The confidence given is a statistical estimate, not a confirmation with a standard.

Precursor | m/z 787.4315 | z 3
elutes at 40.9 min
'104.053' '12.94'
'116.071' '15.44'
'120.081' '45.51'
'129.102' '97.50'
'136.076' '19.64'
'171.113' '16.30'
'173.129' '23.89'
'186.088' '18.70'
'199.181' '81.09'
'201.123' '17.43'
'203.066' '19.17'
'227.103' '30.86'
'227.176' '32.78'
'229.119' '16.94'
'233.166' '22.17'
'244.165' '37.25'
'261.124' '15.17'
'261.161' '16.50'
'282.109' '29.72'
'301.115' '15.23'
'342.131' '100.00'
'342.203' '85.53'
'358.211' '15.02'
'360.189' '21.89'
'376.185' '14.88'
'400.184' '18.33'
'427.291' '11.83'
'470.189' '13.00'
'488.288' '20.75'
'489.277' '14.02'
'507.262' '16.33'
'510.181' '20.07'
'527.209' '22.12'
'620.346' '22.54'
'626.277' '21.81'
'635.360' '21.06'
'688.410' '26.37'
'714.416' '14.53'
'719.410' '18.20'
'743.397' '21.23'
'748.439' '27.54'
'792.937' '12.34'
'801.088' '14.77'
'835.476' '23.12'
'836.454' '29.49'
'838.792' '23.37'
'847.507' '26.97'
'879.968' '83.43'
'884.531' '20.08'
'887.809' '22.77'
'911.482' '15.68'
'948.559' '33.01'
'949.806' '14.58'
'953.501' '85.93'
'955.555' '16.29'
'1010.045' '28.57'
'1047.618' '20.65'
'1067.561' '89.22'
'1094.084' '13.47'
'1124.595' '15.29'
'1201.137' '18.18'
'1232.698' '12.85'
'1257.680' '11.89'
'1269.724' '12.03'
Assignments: 120.081 = Imm-F | 129.102 = y1-H2O | 171.113 = GL internal | 173.129 = LS-CO internal | 199.181 = a2 | 201.123 = LS internal | 227.176 = b2 | 229.119 = LD internal | 233.166 = LF-CO internal | 244.165 = y2 | 261.161 = LF internal | 342.203 = b3 | 358.211 = y3 | 376.185 = DLF internal | 635.360 = y13++ | 714.416 = y7 | 743.397 = y15++ | 792.937 = y16++ | 836.454 = y17++ | 879.968 = y18++ | 884.531 = y9 | 953.501 = y19++ | 955.555 = y10 | 1010.045 = y20++ | 1067.561 = y21++ | 1269.724 = y13
Candidates: {"LLDLFSSVSEGEKAGLSGVLNPK": "very high"}
Modifications: none
Formula: C105H174N26O35
Calculated mass: 2359.2635 Da
Mass error: +3.9 ppm
Explained intensity: 54%
Bond coverage: 13 of 22
Source protein: A-type ATP synthase subunit I (atpI, Q6LYF2)
Observed mass: 2359.273 Da
Order not fixed by the main ion series: S9-E10, G11-K13, G15-L16, S17-L20, P22-K23

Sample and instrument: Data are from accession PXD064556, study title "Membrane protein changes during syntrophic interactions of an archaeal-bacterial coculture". The study's record names Nitratidesulfovibrio vulgaris str. Hildenborough and Methanococcus maripaludis S2. The sample: treatment: monoculture; material: whole cells; medium: CCMA medium, anaerobic, 37 °C; time: stationary phase. Digestion enzyme: trypsin. Spectra were acquired by HCD fragmentation; the instrument was Orbitrap Exploris 480.